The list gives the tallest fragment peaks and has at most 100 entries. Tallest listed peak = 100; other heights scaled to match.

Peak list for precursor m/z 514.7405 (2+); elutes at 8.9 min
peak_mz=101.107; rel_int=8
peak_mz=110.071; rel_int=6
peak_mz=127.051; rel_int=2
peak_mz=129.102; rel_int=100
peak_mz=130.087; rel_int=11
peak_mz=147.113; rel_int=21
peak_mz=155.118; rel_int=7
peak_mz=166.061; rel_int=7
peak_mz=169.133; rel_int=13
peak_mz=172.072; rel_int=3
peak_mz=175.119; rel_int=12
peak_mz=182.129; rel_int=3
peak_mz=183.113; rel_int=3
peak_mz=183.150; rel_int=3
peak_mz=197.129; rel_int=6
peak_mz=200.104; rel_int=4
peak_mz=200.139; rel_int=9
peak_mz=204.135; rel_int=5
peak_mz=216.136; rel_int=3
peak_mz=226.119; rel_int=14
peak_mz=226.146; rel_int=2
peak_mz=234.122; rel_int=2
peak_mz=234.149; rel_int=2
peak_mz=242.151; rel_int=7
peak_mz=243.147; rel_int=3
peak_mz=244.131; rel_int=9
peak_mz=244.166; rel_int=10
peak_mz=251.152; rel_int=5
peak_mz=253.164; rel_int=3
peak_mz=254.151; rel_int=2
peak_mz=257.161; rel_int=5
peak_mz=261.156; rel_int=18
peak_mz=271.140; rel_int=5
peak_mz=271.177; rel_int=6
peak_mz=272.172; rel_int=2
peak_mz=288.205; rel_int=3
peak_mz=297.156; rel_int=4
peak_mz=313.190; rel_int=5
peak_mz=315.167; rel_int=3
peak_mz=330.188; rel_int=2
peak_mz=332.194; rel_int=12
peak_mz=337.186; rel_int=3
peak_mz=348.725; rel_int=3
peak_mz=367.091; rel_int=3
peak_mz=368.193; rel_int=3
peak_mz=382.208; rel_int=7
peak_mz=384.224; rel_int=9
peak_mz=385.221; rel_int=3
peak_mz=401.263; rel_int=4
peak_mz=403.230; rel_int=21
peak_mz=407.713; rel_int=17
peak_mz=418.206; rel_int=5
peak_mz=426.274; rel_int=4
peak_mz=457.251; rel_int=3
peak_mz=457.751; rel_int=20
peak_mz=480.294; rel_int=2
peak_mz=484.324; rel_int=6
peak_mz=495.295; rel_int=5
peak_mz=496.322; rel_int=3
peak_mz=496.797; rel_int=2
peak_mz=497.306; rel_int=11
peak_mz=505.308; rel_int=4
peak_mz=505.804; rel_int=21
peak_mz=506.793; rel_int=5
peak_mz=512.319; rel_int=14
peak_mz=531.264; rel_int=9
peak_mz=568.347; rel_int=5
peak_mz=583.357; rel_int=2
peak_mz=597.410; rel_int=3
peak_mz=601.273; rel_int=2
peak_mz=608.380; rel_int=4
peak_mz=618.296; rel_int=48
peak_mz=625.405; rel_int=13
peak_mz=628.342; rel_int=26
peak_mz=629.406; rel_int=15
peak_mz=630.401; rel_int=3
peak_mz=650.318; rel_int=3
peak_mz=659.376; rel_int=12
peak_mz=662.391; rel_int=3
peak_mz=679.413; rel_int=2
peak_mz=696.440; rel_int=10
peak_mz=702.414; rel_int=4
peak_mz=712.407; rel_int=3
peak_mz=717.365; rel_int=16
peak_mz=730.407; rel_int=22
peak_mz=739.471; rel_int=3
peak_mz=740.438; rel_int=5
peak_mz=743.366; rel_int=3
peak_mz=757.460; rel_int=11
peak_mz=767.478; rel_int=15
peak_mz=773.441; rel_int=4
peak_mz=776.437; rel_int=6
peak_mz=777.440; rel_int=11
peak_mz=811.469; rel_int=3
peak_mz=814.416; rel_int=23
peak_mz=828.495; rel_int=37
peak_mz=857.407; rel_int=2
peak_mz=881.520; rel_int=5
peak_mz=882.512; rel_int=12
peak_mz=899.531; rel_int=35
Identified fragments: 175.119 is y_1; 418.206 is y_3; 628.342 is y_5; 743.366 is y_6; 857.407 is y_7; 172.072 is b_2
Rank 1: GNNDPINER (strong)
PTMs: none | Theoretical neutral mass: 1027.4683 Da | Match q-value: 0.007 | Protein match: Na(+)-translocating NADH-quinone reductase subunit C (nqrC, F0RB63) | Residues: 201-209 | Precursor neutral mass: 1027.466 Da | Order not fixed by the main ion series: G1-N2, P5-I6, N7-E8
Probably co-isolated: KAAQIIAANK (2+, m/z 514.32): 147.113 is y_1; 200.139 is b_2; 261.156 is y_2; 271.177 is b_3; 332.194 is y_3; 403.230 is y_4; 512.319 is b_5; 625.405 is b_6; 696.440 is b_7; 757.460 is y_7; 767.478 is b_8; 828.495 is y_8; 881.520 is b_9; 899.531 is y_9

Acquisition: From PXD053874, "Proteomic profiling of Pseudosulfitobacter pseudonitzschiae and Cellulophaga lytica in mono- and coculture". The study's record names Cellulophaga lytica and Pseudosulfitobacter pseudonitzschiae. The sample: material: cells from agar colonies; medium: RMAR agar (1.2% agar). The proteins underwent trypsin digestion. Instrument and fragmentation method: Orbitrap Exploris 480, HCD.